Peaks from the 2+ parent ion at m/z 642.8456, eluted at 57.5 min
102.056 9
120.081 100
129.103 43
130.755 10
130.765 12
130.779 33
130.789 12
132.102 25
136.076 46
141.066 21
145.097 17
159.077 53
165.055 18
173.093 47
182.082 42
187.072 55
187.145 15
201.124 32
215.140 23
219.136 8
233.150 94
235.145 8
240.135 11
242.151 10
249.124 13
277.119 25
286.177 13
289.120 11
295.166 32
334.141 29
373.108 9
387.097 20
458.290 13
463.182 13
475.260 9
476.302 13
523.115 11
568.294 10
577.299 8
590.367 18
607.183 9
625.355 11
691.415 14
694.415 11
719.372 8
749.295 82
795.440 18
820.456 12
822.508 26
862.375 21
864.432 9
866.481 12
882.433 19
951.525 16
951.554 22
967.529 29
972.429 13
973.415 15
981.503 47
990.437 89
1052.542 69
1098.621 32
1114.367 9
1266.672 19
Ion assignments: 132.102 y1+ +L, 233.150 y2+ +T, 694.415 y6+, 822.508 y7+ +K, 951.554 y8+ +E, 1098.621 y9+ +F, 187.072 b2+ +GE, 334.141 b3+ +F, 463.182 b4+ +E, 719.372 b6+ +KK, 882.433 b7+ +Y, 981.503 b8+ +V, 1052.542 b9+ +A, 577.299 b10++ +T, 215.140 y2-H2O+, 286.177 y3-H2O+, 864.432 b7-H2O+, 568.294 b10-H2O++, 159.077 a2+, 145.097 int(AT-CO), 173.093 int(AT), 249.124 int(EF-CO), 277.119 int(EF), 102.056 Imm-E, 120.081 Imm-F, 136.076 Imm-Y
Putative IDs:
1) GEFEKKYVATL (near certain)
Monoisotopic mass: 1283.6762 Da
Explained intensity: 51%
Taxon: Homo sapiens
Measured neutral mass: 1283.677 Da
Order taken from the database: G1-E2

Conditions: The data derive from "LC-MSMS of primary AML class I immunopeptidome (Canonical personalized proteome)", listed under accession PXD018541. The biological material was derived from Homo sapiens. Experimental condition: material: leukemic blasts; clinical group: acute myeloid leukemia; extract: MHC class I peptides. No protease was used to prepare these peptides. The instrument in this experiment was Q Exactive HF.